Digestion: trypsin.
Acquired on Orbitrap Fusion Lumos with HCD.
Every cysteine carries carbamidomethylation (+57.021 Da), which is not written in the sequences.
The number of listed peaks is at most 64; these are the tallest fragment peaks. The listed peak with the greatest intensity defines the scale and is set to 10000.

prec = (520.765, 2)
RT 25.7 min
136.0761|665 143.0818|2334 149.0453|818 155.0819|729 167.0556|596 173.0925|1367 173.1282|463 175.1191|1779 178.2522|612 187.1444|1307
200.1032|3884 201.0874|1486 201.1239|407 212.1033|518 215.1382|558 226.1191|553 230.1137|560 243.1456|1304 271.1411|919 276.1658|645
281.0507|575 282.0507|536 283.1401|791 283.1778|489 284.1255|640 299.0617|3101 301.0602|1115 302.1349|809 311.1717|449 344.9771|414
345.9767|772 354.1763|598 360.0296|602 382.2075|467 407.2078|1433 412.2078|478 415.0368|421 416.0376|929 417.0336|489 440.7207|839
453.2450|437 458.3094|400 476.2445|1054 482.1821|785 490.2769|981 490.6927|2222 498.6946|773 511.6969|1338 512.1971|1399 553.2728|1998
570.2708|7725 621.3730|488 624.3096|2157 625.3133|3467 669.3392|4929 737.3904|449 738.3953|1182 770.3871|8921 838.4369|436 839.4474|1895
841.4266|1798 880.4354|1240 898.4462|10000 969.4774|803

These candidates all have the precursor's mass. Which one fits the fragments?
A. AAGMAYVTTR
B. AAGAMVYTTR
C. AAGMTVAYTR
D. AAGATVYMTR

Selected: D, AAGATVYMTR.

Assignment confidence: 99%
Marked peaks: 136.0761 = imm. Y; 143.0818 = b2; 155.0819 = int(AT-H2O); 173.0925 = int(AT); 173.1282 = int(TV-CO); 175.1191 = y1; 200.1032 = b3; 201.1239 = int(TV); 212.1033 = int(GAT-H2O); 230.1137 = int(GAT); 243.1456 = a4; 271.1411 = b4; 276.1658 = y2; 354.1763 = b5-H2O; 407.2078 = y3; 412.2078 = y7-H2O^2; 440.7207 = y8-H2O^2; 453.2450 = b6-H2O; 476.2445 = y9-H2O^2; 570.2708 = y4; 669.3392 = y5; 770.3871 = y6; 841.4266 = y7; 880.4354 = y8-H2O; 898.4462 = y8; 969.4774 = y9
Likely interfering peptide: AETLAGSYAR [z=2] - 201.0874 = b2; 302.1349 = b3; 553.2728 = y5; 624.3096 = y6; 737.3904 = y7; 838.4369 = y8